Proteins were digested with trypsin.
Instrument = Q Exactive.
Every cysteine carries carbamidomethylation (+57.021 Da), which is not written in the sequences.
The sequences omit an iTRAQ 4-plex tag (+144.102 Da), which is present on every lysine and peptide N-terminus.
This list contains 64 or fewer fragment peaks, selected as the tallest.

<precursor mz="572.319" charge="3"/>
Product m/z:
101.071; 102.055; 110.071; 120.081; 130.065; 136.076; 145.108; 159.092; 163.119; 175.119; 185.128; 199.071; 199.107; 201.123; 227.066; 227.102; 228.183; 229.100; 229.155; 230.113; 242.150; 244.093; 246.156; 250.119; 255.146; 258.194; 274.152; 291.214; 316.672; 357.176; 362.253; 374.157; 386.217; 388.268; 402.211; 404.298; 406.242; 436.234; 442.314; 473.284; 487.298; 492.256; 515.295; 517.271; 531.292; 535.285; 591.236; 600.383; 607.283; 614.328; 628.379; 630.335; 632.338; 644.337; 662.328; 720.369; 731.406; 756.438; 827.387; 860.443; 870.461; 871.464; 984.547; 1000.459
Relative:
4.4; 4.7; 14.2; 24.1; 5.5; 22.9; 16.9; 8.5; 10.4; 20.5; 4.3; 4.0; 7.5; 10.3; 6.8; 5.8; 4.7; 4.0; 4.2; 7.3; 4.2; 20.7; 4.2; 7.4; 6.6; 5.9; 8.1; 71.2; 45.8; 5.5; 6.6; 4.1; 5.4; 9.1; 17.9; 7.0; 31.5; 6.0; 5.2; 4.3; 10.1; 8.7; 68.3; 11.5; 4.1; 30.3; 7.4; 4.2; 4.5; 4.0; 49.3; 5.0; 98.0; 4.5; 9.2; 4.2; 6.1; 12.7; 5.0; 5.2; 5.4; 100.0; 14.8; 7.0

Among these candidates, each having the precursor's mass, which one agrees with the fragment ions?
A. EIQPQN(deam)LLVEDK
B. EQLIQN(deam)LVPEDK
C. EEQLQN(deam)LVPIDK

B, i.e. EQLIQN(deam)LVPEDK. b and y ions matched: 5 for A, 13 for B and 4 for C.

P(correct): 99%
Marked peaks: 101.071 Q immonium, 102.055 E immonium, 145.108 cleaved tag, 199.107 PE-CO internal, 227.102 PE internal, 242.150 QL internal, 244.093 QN(deam) internal, 246.156 a1, 274.152 b1, 291.214 y1, 316.672 y4(2+), 357.176 IQN(deam) internal, 402.211 b2, 406.242 y2, 487.298 a3, 515.295 b3, 517.271 y3-H2O, 535.285 y3, 600.383 a4, 614.328 y4-H2O, 628.379 b4, 632.338 y4, 731.406 y5, 756.438 b5, 871.464 b6, 984.547 b7